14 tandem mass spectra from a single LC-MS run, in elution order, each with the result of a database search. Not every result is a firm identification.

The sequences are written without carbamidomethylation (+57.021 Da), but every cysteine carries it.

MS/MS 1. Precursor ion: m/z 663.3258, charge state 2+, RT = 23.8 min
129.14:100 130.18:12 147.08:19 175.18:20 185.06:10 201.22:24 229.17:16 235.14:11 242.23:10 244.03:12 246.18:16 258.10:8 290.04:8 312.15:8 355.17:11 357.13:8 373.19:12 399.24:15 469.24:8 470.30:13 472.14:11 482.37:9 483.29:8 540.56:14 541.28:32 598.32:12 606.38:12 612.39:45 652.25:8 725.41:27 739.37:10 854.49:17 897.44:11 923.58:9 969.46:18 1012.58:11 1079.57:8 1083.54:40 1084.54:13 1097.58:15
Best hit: VEQDELAAASHR - confident, 99%
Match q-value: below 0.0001
Taxon: Mycolicibacterium smegmatis
Neutral mass: 1324.637 Da
Assignments: y1 at 175.18 | a2 at 201.22 | b2 at 229.17 | y2 at 312.15 | b3 at 357.13 | y3 at 399.24 | y4 at 470.30 | b4 at 472.14 | y5 at 541.28 | y6 at 612.39 | y7 at 725.41 | y8 at 854.49 | y9 at 969.46 | y10-H2O at 1079.57 | y10 at 1097.58

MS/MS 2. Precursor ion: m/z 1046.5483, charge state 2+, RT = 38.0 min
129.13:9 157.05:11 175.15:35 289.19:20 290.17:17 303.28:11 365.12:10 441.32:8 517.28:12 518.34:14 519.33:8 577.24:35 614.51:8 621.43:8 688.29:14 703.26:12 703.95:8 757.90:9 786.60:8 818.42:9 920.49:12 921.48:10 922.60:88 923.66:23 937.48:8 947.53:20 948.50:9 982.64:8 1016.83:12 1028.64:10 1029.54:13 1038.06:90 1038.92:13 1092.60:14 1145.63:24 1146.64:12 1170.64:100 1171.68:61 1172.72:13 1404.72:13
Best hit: RAHPDLAADTATGQIVGVSGR - probable, 90%
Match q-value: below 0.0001
Neutral mass: 2091.082 Da
Assignments: a1 at 129.13 | y1-H2O at 157.05 | y1 at 175.15 | b3 at 365.12 | b5 at 577.24 | b9 at 947.53 | b9 isotope at 948.50 | y12 at 1145.63 | y12 isotope at 1146.64

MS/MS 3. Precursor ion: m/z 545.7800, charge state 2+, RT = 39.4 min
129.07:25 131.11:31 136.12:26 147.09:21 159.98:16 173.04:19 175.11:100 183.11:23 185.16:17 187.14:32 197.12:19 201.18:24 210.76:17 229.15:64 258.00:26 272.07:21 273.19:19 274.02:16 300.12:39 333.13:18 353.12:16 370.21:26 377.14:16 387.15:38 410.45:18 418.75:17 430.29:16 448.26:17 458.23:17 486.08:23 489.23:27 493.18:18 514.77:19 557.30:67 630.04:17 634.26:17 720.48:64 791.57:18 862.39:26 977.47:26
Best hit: LDAAYAVPDR - confident, 99%
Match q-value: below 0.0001
Taxon: Mycolicibacterium smegmatis
Neutral mass: 1089.545 Da
Assignments: Imm-Y at 136.12 | y1 at 175.11 | a2 at 201.18 | b2 at 229.15 | a3 or y2-H2O at 272.07 | b3 at 300.12 | b4-H2O at 353.12 | y3-NH3 at 370.21 | y3 at 387.15 | y9++ at 489.23 | y5 at 557.30 | y6 at 720.48 | y8 at 862.39 | y9 at 977.47

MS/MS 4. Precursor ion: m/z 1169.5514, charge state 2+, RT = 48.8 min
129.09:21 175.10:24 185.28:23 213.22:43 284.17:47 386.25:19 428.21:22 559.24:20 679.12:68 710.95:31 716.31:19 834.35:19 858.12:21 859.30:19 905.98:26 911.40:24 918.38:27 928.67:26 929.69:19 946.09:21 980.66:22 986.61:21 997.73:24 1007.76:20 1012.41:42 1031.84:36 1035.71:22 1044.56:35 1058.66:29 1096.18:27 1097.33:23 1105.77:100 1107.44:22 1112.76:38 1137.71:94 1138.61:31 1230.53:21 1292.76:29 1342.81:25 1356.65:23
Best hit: VIAFGAEDDPSKFNM(+15.99)AHM(+15.99)GLR - probable, 90%
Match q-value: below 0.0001
Taxon: Mycolicibacterium smegmatis
Neutral mass: 2337.088 Da
Assignments: y1 at 175.10 | a2 at 185.28 | b2 at 213.22 | b3 at 284.17 | b6 at 559.24 | y12++ at 710.95 | b9 at 918.38 | b12 at 1230.53

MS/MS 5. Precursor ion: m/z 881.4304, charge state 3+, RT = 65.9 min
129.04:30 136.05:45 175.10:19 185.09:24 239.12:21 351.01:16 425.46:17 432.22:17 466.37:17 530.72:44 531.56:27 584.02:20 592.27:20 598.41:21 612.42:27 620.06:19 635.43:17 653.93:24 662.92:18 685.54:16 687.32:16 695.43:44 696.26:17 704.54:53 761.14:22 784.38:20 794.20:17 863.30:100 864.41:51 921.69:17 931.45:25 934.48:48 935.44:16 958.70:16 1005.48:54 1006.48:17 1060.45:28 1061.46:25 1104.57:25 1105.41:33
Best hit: RALEEGGAM(+15.99)EYTTIVAAPASDAAGFK - probable, 90%
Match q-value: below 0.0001
Taxon: Mycolicibacterium smegmatis
Neutral mass: 2641.269 Da
Assignments: a1 or y1-H2O at 129.04 | Imm-Y at 136.05 | y9++ at 432.22 | b9++ at 466.37 | b10++ at 530.72 | b11++ at 612.42 | b12++ at 662.92 | y7 at 695.43 | y7 isotope at 696.26 | b13-H2O++ at 704.54 | b8 at 784.38 | y9 at 863.30 | y9 isotope at 864.41 | b9 at 931.45 | y10 at 934.48 | y10 isotope at 935.44 | y11 at 1005.48 | y11 isotope at 1006.48 | b10 at 1060.45 | y12 at 1104.57

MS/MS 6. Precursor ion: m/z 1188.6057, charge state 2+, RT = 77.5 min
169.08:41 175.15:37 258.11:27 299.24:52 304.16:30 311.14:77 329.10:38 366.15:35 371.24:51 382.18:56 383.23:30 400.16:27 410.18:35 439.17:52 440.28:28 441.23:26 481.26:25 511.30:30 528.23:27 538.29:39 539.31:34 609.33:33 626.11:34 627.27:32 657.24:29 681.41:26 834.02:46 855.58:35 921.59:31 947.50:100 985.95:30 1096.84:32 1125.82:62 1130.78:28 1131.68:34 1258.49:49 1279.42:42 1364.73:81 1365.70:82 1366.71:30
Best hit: EQAAGVAAASGVPASSTSLAFVDAAK - probable, 90%
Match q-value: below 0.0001
Neutral mass: 2375.197 Da
Assignments: b2 at 258.11 | b3-H2O at 311.14 | b3 at 329.10 | b4-H2O at 382.18 | b4 at 400.16 | b5-H2O at 439.17 | a6 at 528.23 | b6-H2O at 538.29 | b7-H2O at 609.33 | b8-NH3 at 681.41 | y9 at 921.59 | y14 at 1364.73 | y14 isotope at 1365.70

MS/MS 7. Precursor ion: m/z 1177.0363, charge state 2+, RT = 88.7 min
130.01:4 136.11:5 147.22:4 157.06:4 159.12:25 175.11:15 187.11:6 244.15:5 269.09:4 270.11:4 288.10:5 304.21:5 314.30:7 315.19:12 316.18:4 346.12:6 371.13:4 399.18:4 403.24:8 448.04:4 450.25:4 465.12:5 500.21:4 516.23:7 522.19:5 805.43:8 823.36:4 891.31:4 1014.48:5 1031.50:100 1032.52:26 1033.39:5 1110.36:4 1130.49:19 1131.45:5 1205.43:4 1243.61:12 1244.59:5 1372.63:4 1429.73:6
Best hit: AGWYDTETGELVPECEIVER - confident, 99%
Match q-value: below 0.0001
Taxon: Mycolicibacterium smegmatis
Neutral mass: 2352.058 Da
Assignments: Imm-Y at 136.11 | y1-H2O at 157.06 | Imm-W at 159.12 | y1 at 175.11 | y2 at 304.21 | b3 at 315.19 | y3 at 403.24 | a4 at 450.25 | y4 at 516.23 | b7 at 823.36 | y8-NH3 at 1014.48 | y8 at 1031.50 | y8 isotope at 1032.52 | b10 at 1110.36 | y9 at 1130.49 | y9 isotope at 1131.45 | b11-H2O at 1205.43 | y10 at 1243.61 | y10 isotope at 1244.59 | y11 at 1372.63 | y12 at 1429.73

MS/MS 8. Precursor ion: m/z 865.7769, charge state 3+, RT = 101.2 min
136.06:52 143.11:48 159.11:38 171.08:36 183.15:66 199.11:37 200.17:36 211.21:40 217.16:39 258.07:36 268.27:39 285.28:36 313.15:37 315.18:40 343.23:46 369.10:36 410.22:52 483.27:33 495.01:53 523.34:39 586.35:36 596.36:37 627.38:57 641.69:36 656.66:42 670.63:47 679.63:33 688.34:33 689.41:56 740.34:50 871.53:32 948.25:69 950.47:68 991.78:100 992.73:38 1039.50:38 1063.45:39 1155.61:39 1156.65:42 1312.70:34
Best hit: GLSEGGIPIGAALFSADGELLGSGHNR - probable, 90%
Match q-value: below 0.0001
Neutral mass: 2594.309 Da
Assignments: a2 at 143.11 | b2 at 171.08 | b3 at 258.07 | y4 at 483.27 | y6 at 627.38 | y13++ at 656.66 | y7 at 740.34 | y20++ at 991.78 | y10 at 1039.50 | y13 at 1312.70

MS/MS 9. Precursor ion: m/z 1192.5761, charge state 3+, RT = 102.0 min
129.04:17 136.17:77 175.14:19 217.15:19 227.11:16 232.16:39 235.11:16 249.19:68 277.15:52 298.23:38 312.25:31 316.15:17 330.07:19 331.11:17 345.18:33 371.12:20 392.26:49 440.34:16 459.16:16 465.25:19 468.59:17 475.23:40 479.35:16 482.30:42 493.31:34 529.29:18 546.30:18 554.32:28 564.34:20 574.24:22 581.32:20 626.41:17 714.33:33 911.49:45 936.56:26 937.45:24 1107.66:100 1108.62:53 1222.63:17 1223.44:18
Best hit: YLDTVAGGSAADIAALYADDATVEDPVGSGEVHIGR - probable, 90%
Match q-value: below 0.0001
Taxon: Mycolicibacterium smegmatis
Neutral mass: 3574.706 Da
Assignments: Imm-Y at 136.17 | y1 at 175.14 | y2 at 232.16 | a2 at 249.19 | b2 at 277.15 | y3 at 345.18 | b3 at 392.26 | y4-NH3 or a4 at 465.25 | b4-H2O at 475.23 | y4 at 482.30 | b4 at 493.31 | y11++ at 554.32 | y5-NH3 or a5 at 564.34 | b5-H2O at 574.24 | y5 at 581.32 | y9 at 911.49 | y11 at 1107.66 | y11 isotope at 1108.62 | y12 at 1222.63

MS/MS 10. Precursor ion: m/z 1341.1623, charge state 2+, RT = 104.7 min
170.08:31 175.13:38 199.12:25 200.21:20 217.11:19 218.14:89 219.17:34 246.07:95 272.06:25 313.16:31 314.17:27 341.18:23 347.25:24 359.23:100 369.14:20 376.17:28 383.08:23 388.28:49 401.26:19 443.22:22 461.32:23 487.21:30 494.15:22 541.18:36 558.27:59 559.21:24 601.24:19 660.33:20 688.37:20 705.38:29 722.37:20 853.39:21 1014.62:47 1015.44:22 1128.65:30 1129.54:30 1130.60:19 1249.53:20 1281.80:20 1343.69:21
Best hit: NMIQAFFLDMQTINGGGSRPDGIAK - probable, 90%
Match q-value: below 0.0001
Taxon: Mycolicibacterium smegmatis
Neutral mass: 2680.310 Da
Assignments: y2 or a2 at 218.14 | b2 at 246.07 | y3-H2O at 313.16 | b3-H2O at 341.18 | b3 at 359.23 | y4 at 388.28 | b4 at 487.21 | b5-NH3 at 541.18 | b5 at 558.27 | b5 isotope at 559.21 | b6-NH3 at 688.37 | b6 at 705.38 | y11 at 1014.62 | y11 isotope at 1015.44 | y12 at 1128.65

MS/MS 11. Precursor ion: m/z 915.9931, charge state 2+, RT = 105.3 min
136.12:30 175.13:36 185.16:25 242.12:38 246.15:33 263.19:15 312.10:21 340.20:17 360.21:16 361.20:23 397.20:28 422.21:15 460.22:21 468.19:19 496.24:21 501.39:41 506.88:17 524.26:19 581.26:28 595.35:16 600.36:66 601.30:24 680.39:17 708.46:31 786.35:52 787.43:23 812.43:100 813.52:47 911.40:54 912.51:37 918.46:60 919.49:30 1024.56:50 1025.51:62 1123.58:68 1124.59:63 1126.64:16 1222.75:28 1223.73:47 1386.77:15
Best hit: LAGFGYVVLVPDVYYR - confident, 99%
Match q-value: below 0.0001
Taxon: Mycolicibacterium smegmatis
Neutral mass: 1829.972 Da
Assignments: Imm-Y at 136.12 | y1 at 175.13 | b2 at 185.16 | b3 at 242.12 | a4 at 361.20 | y3 at 501.39 | a6 at 581.26 | y4 at 600.36 | y4 isotope at 601.30 | a7 at 680.39 | b7 at 708.46 | y6 at 812.43 | y6 isotope at 813.52 | y7 at 911.40 | y7 isotope at 912.51 | y8 at 1024.56 | y9 at 1123.58 | y10 at 1222.75

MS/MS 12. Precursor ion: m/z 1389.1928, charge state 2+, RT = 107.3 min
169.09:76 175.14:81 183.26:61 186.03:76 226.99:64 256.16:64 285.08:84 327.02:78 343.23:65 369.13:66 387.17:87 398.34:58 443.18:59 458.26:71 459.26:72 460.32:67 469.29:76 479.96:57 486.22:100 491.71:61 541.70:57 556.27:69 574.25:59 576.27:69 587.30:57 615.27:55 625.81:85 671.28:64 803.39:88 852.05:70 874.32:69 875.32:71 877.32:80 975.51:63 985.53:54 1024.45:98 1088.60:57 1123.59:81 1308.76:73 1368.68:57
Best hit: ANVPASMVEYVIMGQVLTAGAGQM(+15.99)PAR - probable, 90%
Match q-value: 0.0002
Taxon: Mycolicibacterium smegmatis
Neutral mass: 2776.371 Da
Assignments: y1 at 175.14 | b2 at 186.03 | b3 at 285.08 | y3 at 343.23 | b7 at 671.28 | y8 at 803.39 | y9 at 874.32 | y10 at 975.51 | y11 at 1088.60

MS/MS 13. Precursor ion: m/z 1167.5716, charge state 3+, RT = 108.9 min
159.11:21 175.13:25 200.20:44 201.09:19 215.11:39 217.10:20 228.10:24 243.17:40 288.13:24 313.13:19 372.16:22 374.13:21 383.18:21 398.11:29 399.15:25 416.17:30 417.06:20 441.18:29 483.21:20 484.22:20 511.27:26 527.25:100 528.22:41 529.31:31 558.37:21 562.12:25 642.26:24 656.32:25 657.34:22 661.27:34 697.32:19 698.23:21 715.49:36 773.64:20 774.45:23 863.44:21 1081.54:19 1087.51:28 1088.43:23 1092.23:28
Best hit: EGNDLWVELADANVLKDTALVFGQMDEPPGTR - possible, 60%; another sequence or form - possible, 40%
Neutral mass: 3499.693 Da
Assignments: Imm-W at 159.11 | y1 at 175.13 | b4-H2O at 398.11 | b4 at 416.17 | b5-H2O at 511.27 | y5 at 527.25 | y5 isotope at 528.22 | y6 at 656.32 | b6-H2O at 697.32 | b6-NH3 at 698.23 | b6 at 715.49 | y10 at 1087.51 | y10 isotope at 1088.43

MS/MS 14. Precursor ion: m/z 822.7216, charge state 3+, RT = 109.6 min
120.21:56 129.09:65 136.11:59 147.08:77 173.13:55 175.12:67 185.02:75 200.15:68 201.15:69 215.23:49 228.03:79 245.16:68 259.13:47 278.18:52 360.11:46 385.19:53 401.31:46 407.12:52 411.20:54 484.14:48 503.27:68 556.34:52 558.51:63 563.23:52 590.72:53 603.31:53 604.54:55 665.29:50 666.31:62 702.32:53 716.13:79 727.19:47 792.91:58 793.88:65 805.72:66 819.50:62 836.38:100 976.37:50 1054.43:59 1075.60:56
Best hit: QFGTSISDFQAVQFMLADMAMK - possible, 60%; another sequence or form - possible, 40%
Neutral mass: 2465.143 Da
Assignments: Imm-F at 120.21 | y1-H2O at 129.09 | y1 at 147.08 | y2 at 278.18 | y6 at 666.31 | b8 at 836.38

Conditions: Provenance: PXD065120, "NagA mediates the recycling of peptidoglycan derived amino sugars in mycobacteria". This one is from Mycolicibacterium smegmatis. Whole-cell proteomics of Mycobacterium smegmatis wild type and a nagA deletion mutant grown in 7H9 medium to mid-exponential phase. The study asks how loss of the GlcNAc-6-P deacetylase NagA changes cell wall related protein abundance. The sample: material: whole cells; medium: Middlebrook 7H9; time: mid-exponential phase (OD600 0.8); genotype: nagA deletion mutant. The protease used was trypsin. The instrument was Orbitrap Fusion. Fragment masses are of low resolution, good to about 0.5 m/z.